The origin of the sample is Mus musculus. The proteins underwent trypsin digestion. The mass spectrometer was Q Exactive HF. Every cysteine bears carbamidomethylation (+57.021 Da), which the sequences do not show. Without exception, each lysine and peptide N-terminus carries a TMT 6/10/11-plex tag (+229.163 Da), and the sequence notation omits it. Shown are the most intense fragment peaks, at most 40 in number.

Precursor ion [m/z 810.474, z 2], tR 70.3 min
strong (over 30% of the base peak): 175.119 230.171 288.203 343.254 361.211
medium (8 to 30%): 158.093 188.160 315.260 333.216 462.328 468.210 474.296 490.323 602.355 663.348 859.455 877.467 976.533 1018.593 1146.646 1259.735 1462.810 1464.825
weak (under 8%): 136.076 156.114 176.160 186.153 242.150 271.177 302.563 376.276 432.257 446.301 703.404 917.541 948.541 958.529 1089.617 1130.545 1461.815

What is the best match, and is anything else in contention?
MLQTSSVLVSGLR, 99%

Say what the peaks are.
ion	m/z
y1	175.119
y2	288.203
y4	432.257
y9	917.541
y10	1018.593
y11	1146.646
y12	1259.735
b1	361.211
b2	474.296
b3	602.355
b4	703.404
b6	877.467
b7	976.533
b8	1089.617
y1-NH3	158.093
y2-NH3	271.177
b6-H2O	859.455
b7-H2O	958.529
a1	333.216
a2	446.301
a7	948.541
internal LQ	242.150
cleaved tag	230.171

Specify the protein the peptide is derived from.
Ubiquitin-like modifier-activating enzyme 1 (Uba1, Q02053), residues 69 to 81.

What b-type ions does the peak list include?
b1, b2, b3, b4, b6, b7 and b8.

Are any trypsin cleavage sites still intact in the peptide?
No.

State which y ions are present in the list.
y1, y2, y4, y9, y10, y11 and y12.